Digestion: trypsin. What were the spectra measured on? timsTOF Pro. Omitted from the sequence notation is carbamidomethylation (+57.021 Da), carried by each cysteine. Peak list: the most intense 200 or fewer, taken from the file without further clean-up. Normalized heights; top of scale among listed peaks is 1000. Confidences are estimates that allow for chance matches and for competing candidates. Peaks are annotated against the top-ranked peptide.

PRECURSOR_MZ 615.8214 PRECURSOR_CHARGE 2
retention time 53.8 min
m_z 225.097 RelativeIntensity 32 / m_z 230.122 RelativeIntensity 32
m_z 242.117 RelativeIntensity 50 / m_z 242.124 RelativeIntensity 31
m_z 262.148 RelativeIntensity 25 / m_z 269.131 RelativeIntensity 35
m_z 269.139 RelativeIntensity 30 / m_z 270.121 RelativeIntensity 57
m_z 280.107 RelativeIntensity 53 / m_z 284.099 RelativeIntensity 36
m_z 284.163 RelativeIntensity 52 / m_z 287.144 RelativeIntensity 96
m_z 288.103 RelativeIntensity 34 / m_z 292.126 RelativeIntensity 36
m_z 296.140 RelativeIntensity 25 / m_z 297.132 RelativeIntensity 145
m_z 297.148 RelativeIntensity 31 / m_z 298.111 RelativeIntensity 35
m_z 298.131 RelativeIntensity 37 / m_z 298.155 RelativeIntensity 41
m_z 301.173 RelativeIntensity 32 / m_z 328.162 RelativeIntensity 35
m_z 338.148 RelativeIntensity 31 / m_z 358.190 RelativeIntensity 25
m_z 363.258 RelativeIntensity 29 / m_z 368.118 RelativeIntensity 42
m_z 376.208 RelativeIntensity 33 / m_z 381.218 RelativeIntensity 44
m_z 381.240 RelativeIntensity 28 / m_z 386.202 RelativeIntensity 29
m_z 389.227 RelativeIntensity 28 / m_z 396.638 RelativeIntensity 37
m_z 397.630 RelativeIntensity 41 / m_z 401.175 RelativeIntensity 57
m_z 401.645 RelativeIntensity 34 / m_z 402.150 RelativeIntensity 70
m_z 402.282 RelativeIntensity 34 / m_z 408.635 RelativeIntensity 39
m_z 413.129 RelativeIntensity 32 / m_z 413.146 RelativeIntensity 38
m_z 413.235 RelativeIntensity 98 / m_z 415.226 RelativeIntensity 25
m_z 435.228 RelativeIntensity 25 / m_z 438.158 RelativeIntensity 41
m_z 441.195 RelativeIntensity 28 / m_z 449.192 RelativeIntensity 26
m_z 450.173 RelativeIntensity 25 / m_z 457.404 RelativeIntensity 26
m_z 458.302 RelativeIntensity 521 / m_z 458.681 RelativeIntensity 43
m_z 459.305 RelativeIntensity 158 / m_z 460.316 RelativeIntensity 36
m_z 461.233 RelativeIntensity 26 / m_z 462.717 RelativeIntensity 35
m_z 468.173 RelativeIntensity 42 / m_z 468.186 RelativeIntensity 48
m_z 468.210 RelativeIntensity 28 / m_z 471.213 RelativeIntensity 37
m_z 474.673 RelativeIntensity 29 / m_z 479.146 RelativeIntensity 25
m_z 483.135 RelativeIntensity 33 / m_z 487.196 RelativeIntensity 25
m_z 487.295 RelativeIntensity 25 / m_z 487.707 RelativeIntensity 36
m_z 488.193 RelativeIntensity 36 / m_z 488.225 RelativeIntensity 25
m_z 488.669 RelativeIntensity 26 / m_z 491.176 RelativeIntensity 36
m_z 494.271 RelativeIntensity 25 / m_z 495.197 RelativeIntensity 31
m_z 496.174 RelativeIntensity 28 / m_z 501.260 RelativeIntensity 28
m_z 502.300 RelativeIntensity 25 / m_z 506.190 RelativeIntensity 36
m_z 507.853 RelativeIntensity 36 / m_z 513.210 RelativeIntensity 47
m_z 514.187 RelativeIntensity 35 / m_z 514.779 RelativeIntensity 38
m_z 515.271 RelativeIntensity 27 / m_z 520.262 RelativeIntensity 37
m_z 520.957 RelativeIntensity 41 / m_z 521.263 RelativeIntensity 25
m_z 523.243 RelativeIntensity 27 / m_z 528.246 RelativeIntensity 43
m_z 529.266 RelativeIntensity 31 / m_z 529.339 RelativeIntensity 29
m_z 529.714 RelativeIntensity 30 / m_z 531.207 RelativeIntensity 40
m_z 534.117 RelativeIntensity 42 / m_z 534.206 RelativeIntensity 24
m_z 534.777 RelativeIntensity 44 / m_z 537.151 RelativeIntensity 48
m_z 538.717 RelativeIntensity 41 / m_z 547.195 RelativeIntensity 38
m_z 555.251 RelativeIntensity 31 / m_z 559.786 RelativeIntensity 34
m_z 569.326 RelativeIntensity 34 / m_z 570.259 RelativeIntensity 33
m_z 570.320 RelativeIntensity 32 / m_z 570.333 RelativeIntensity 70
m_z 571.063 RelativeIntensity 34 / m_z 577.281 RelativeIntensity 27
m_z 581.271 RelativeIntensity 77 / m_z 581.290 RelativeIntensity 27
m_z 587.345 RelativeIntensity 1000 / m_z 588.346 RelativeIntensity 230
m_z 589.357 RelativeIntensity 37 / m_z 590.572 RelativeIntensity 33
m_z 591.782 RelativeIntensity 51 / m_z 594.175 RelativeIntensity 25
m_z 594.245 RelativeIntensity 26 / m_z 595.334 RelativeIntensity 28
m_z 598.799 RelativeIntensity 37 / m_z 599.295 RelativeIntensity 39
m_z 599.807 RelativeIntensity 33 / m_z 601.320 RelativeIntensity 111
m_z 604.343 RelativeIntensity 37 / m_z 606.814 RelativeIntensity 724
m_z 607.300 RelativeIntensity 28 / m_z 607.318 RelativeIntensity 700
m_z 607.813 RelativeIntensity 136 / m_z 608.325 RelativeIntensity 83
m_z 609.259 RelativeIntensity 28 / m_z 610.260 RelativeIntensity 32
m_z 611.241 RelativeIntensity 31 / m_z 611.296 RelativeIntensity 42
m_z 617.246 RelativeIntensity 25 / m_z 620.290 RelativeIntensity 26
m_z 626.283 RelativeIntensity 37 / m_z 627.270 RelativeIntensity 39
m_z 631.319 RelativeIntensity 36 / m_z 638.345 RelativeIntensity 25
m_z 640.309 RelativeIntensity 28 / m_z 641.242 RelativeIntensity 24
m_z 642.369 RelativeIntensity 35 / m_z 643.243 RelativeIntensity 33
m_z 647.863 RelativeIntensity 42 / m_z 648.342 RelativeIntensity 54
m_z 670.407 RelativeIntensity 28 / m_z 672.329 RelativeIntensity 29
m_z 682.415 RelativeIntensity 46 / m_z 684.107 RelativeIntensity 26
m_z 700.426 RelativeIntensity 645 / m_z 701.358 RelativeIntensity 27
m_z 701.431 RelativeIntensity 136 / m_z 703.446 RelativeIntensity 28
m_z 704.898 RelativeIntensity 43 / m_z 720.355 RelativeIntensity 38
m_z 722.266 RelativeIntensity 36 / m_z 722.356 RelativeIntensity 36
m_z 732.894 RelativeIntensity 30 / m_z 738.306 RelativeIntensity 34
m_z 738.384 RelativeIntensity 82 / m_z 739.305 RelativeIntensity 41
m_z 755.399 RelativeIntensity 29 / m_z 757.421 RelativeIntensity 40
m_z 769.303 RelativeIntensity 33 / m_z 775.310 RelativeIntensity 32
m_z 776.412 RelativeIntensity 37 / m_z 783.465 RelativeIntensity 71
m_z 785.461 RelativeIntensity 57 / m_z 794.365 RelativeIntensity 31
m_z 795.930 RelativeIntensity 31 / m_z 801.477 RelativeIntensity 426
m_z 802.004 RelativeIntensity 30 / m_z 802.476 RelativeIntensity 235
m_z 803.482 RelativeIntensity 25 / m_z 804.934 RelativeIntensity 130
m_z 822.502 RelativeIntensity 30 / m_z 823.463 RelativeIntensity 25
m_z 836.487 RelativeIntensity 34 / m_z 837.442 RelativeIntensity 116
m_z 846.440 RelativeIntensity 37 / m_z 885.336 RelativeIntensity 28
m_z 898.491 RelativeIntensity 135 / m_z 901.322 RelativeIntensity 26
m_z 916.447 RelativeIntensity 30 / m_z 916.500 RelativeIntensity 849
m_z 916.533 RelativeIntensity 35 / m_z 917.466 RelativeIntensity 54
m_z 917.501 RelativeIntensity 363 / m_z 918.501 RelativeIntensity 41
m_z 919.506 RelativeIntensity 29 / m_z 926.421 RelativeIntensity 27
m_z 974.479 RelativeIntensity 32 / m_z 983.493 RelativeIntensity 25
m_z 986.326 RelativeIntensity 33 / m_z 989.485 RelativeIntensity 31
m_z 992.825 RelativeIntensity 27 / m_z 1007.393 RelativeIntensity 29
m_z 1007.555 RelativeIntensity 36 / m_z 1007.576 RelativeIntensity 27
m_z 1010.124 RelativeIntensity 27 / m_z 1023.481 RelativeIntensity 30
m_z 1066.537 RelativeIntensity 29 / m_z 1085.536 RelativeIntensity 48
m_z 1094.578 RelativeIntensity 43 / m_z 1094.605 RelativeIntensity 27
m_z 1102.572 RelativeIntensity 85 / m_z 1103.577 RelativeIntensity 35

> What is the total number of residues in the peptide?
Its length is 10 residues.

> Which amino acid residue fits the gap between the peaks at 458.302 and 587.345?
The step is 129.043; glutamate (E) has residue mass 129.043 and matches it.

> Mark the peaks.
* 458.302 = y4
* 587.345 = y5 +E
* 700.426 = y6 +I
* 801.477 = y7 +T
* 916.500 = y8 +D
* 1102.572 = y9 +W
* 531.207 = b4
* 570.320 = y5-NH3
* 682.415 = y6-H2O
* 783.465 = y7-H2O
* 898.491 = y8-H2O
* 1085.536 = y9-NH3
* 297.132 = b2-H2O
* 298.111 = b2-NH3
* 413.146 = b3-NH3
* 513.210 = b4-H2O
* 514.187 = b4-NH3
* 626.283 = b5-H2O
* 627.270 = b5-NH3
* 926.421 = b8-NH3
* 287.144 = a2
* 606.814 = precursor-H2O²⁺
* 607.300 = precursor-NH3²⁺
* 413.235 = int(IEGL)
* 459.305 = y4+i
* 588.346 = y5+i
* 607.318 = precursor-H2O²⁺+i
* 701.431 = y6+i
* 802.476 = y7+i
* 803.482 = y7+2i
* 917.501 = y8+i
* 918.501 = y8+2i
* 919.506 = y8+3i
* 1103.577 = y9+i

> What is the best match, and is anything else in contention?
QWDTIEGLIR
Reliability: 0.99
Runners-up: none

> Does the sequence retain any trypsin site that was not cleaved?
No.

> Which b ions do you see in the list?
b4.

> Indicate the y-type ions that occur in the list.
y4, y5, y6, y7, y8 and y9.